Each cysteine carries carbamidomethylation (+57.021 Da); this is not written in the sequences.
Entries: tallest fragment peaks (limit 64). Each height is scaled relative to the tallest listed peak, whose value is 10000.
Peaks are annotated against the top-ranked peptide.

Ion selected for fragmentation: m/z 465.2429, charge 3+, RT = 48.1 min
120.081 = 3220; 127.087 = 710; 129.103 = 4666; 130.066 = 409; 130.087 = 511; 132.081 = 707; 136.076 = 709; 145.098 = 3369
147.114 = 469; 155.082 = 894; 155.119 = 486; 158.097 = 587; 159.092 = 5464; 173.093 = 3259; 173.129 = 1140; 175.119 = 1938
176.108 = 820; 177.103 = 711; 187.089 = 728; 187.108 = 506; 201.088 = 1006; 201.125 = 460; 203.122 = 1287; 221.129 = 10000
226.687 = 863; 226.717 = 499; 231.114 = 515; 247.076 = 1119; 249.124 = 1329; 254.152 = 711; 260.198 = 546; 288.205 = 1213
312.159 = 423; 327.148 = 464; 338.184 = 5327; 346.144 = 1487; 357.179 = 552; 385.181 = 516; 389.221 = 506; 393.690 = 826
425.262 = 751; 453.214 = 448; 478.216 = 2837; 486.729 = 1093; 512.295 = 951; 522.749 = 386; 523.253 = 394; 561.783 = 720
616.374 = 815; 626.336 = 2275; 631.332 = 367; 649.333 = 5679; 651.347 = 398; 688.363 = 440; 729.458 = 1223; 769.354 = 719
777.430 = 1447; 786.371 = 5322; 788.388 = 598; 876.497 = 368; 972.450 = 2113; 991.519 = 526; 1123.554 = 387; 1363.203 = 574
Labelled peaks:
ion	m/z
y(1) +R	175.119
y(2) +Y	338.184
y(3) +D	453.214
y(5) +PV	649.333
y(6) +K	777.430
y(6)^2	389.221
y(7) +V	876.497
y(8) +D	991.519
y(9)^2 +M	561.783
b(2) +AT	173.093
b(2)-H2O	155.082
b(3)-H2O	254.152
a(2)	145.098
PVD internal	312.159
VMD internal	346.144
immonium Y	136.076
Shortlist:
- ATVMDVKPVDYR (almost certain)
Modified residues: none | Monoisotopic mass: 1392.7071 Da | Explained intensity: 30% | Backbone bonds with an ion: 9 of 11 | Protein: Replication protein A 70 kDa DNA-binding subunit (RPA1, P27694) | Location: 589-600 | Residues whose order the peaks leave open: A1-T2, P8-V9
Likely interfering peptide: TFTAWCNSHLR, charge 3, m/z 464.89; its peaks: b(2) 249.124, y(2) 288.205, y(3) 425.262, y(4) 512.295, y(5) 626.336, y(6) 786.371, y(7) 972.450

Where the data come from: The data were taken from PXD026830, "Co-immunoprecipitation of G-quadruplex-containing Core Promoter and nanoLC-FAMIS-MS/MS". Species: Homo sapiens. Sample details: strain: HEK293T; material: nuclear extract; extract: pull-down with biotinylated G4-containing core promoter DNA; treatment: vehicle (DMSO). The digest was prepared with trypsin. The spectra come from Orbitrap Exploris 480, and fragmentation was by HCD.